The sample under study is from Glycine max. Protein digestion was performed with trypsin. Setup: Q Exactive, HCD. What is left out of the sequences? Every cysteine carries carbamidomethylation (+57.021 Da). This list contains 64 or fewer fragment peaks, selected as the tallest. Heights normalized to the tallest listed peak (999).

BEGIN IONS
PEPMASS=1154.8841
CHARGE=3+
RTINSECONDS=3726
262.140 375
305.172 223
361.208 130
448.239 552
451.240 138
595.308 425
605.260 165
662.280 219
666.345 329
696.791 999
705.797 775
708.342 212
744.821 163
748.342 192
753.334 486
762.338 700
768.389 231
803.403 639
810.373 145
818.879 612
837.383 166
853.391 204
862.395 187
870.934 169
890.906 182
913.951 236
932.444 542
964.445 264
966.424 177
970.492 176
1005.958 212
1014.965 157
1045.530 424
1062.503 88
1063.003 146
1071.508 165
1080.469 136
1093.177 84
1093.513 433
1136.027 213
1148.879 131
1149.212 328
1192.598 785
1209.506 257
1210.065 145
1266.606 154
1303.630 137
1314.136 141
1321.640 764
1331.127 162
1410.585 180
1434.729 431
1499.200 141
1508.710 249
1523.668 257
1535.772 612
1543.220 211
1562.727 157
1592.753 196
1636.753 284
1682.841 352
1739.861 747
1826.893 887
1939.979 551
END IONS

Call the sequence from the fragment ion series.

At charge 3+, a precursor m/z of 1154.8841 gives a neutral mass of 3461.630 Da.

y ladder, read from the C-terminal end, beginning with water plus a proton (19.018):
y2 262.140: +243.122 = tentatively D + K, or R + S, order unknown
y3 361.208: +99.068 = V
y4 448.239: +87.031 = S
y5 595.308: +147.069 = F
y6 666.345: +71.037 = A
y7 803.403: +137.058 = H
y8 932.444: +129.041 = E
y9 1045.530: +113.086 = L/I
y10 1192.598: +147.068 = F
y11 1321.640: +129.042 = E
y12 1434.729: +113.089 = L/I
y13 1535.772: +101.043 = T
y14 1682.841: +147.069 = F
y15 1739.861: +57.020 = G
y16 1826.893: +87.032 = S
y17 1939.979: +113.086 = L/I
From the last y ion to the intact peptide (MH+): 1522.66 = a gap, not read here

For the b series, read from the N-terminus and start from a proton (1.007):
b ion 451.240: +450.233 = a gap, not read here
b ion 708.342: +257.102 = tentatively A + W, or C(+57.02) + P, or E + Q, order unknown
b ion 837.383: +129.041 = E
b ion 966.424: +129.041 = E
b ion 1080.469: +114.045 = N
b ion 1209.506: +129.037 = E
b ion 1410.585: +201.079 = tentatively N + S, order unknown
b ion 1523.668: +113.083 = L/I
b ion 1636.753: +113.085 = L/I

Together the steps give <450.233><257.102>EENE<201.079>LLSGFTLEFLEHAFSV<243.122>, with each open stretch written as its mass. Read L as L or I.

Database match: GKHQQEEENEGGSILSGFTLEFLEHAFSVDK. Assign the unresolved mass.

GKHQ accounts for the 450.233 gap (calc. 450.234).
QE accounts for the 257.102 gap (calc. 257.101).
GGS accounts for the 201.079 gap (calc. 201.075).
DK accounts for the 243.122 gap (calc. 243.122).
Calculated mass 3461.638 Da; observed 3461.630 Da.

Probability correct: 99%
Ion assignments:
262.140 → y2
305.172 → b3-H2O
361.208 → y3
448.239 → y4
451.240 → b4
595.308 → y5
605.260 → b10²⁺
662.280 → b12²⁺
666.345 → y6
696.791 → b13-H2O²⁺
705.797 → b13²⁺
708.342 → b6
753.334 → b14-H2O²⁺
762.338 → b14²⁺
768.389 → y13²⁺
803.403 → y7
810.373 → b15-NH3²⁺
818.879 → b15²⁺
837.383 → b7
853.391 → b16-H2O²⁺
862.395 → b16²⁺
890.906 → b17²⁺
913.951 → y16²⁺
932.444 → y8
964.445 → b18²⁺
966.424 → b8
970.492 → y17²⁺
1005.958 → b19-H2O²⁺
1014.965 → b19²⁺
1045.530 → y9
1062.503 → b20-H2O²⁺
1063.003 → b20-NH3²⁺
1071.508 → b20²⁺
1080.469 → b9
1093.177 → y29³⁺
1136.027 → b21²⁺
1148.879 → precursor-H2O³⁺
1149.212 → precursor-NH3³⁺
1192.598 → y10
1209.506 → b10
1303.630 → y11-H2O
1321.640 → y11
1410.585 → b13
1434.729 → y12
1499.200 → b27-H2O²⁺
1523.668 → b14
1535.772 → y13
1543.220 → b28-NH3²⁺
1592.753 → b29-NH3²⁺
1636.753 → b15
1682.841 → y14
1739.861 → y15
1826.893 → y16
1939.979 → y17